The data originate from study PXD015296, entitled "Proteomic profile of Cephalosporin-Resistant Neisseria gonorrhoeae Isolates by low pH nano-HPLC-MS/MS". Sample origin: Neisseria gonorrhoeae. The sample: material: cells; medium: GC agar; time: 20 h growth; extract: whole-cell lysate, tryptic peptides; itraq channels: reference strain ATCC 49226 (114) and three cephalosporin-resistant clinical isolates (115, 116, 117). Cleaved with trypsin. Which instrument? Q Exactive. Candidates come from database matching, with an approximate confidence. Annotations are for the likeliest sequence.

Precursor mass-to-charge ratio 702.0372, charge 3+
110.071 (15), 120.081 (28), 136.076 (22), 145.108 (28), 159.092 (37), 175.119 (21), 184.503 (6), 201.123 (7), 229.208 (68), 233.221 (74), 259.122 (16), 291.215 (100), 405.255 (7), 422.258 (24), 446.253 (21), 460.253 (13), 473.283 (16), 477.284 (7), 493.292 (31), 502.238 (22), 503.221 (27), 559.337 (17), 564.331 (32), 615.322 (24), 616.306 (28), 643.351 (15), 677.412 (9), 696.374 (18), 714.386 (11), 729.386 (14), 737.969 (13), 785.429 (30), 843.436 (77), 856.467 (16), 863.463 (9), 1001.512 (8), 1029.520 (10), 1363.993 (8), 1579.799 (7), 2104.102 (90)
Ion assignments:
y(1)	291.215
y(2)	422.258
y(3)	493.292
y(4)	564.331
y(5)	677.412
b(4)	502.238
b(5)	615.322
precursor-NH3³⁺	696.374
precursor	2104.102
W immonium	159.092
whole tag	145.108
Ranked matches: {"[iTRAQ4plex]-GNADLLNWVNGEIAAMK[iTRAQ4plex]": "high"}
Modified residues: an iTRAQ 4-plex tag on the N-terminus and an iTRAQ 4-plex tag on K17; Chemical formula: C87[13C]6H150N24[15N]2O27S; Precursor mass error: -6.1 ppm; Cleavages seen: 7 of 16; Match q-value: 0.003